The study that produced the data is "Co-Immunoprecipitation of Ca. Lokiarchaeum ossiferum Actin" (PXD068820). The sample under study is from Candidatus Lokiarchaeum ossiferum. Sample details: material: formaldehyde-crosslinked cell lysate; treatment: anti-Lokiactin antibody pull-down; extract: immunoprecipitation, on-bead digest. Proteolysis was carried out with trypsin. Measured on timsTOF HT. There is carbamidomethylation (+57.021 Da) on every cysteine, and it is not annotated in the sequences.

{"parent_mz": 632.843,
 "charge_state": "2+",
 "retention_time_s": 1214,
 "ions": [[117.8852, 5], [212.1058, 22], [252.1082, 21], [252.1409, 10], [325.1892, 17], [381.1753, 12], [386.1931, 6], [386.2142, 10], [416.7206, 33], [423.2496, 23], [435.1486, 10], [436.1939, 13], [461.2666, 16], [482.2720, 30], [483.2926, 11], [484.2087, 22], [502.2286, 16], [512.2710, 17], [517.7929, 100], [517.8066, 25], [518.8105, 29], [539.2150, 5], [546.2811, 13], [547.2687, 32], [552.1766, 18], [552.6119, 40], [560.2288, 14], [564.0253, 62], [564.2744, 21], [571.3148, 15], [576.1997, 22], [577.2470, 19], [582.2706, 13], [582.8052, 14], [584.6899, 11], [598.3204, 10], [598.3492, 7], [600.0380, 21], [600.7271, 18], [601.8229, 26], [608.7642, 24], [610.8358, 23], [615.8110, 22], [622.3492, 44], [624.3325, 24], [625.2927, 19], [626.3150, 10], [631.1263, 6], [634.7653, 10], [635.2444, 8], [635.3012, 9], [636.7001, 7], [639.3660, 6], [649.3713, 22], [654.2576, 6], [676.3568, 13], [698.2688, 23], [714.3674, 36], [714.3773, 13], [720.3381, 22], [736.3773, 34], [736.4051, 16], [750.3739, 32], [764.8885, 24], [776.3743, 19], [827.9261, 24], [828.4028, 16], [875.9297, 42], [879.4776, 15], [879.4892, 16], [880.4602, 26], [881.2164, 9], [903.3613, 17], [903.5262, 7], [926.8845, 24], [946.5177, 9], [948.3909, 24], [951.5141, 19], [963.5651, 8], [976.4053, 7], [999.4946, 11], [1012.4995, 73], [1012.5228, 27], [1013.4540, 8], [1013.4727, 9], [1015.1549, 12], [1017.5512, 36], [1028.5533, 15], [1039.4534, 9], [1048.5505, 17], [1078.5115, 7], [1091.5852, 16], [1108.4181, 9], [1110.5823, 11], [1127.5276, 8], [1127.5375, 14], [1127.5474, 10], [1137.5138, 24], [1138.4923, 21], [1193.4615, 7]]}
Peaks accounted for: 386.2142 (y3 +PNR) | 639.3660 (y5 +PR) | 963.5651 (y8 +PLN) | 482.2720 (y8++) | 517.7929 (y9++ +A) | 512.2710 (b5) | 626.3150 (b6 +N) | 879.4776 (b8 +PR) | 622.3492 (y5-NH3) | 736.3773 (y6-NH3) | 946.5177 (y8-NH3) | 1017.5512 (y9-NH3) | 381.1753 (b4-H2O) | 598.3204 (a6) | 624.3325 (precursor-NH3++)
Peptide: TEAPLNPRPNR (prob. 98%)
Modifications: none | Formula: C53H89N19O17 | Explained intensity: 19% | Neutral mass: 1263.671 Da | Specificity: one end was not made by the enzyme